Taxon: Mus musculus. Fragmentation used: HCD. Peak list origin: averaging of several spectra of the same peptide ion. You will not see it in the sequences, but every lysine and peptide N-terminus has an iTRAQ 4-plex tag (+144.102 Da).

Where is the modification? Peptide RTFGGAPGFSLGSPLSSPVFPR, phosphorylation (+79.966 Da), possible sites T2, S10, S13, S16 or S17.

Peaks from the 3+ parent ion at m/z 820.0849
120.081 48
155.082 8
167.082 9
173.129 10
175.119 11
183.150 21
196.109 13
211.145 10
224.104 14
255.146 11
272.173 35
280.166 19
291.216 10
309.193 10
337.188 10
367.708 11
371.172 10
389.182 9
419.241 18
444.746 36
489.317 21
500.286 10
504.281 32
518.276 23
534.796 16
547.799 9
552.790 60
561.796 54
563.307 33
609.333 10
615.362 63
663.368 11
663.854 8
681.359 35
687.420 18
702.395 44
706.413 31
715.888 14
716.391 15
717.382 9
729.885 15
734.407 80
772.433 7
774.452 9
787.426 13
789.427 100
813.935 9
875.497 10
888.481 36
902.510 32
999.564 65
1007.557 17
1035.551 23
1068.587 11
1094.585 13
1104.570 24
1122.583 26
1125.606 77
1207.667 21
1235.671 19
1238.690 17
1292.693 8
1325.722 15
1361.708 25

It is on S13, making the peptide RTFGGAPGFSLGS(ph)PLSSPVFPR. b10++ at 561.796, b10+ at 1122.583 and b11+ at 1235.671 can be explained by S13 but not by S10. On the basis of y7+ at 789.427, y8+ at 902.510 and y9+ at 999.564, the site that fits is S13, not S16. ion(s): y6+ at 702.395, y7+ at 789.427 and y9+ at 999.564 | fits: S13 | does not fit: S17.

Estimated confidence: 99%
Identified fragments: {"immonium F": 120.081, "PG internal": 155.082, "y1+": 175.119, "PL-CO internal": 183.150, "PL internal": 211.145, "y2-NH3+": 255.146, "y2+": 272.173, "b6++": 367.708, "PGFS internal": 389.182, "y3+": 419.241, "b8++": 444.746, "y9++": 500.286, "b9++": 518.276, "y10-H3PO4++": 534.796, "b10-H2O++": 552.790, "b10++": 561.796, "y11-H3PO4++": 563.307, "b11-H2O++": 609.333, "y5+": 615.362, "b5+": 663.368, "b13-H3PO4++": 681.359, "y6+": 702.395, "a6+": 706.413, "b6-H2O+": 716.391, "b6-NH3+": 717.382, "b14-H3PO4++": 729.885, "b6+": 734.407, "p-H3PO4+++": 787.426, "y7+": 789.427, "y16-H3PO4++": 813.935, "b8+": 888.481, "y8+": 902.510, "y9+": 999.564, "a9+": 1007.557, "b9+": 1035.551, "y10-H3PO4+": 1068.587, "a10+": 1094.585, "b10-H2O+": 1104.570, "b10+": 1122.583, "y11-H3PO4+": 1125.606, "a11+": 1207.667, "b11+": 1235.671, "y12-H3PO4+": 1238.690, "b12+": 1292.693, "y13-H3PO4+": 1325.722, "b13-H3PO4+": 1361.708}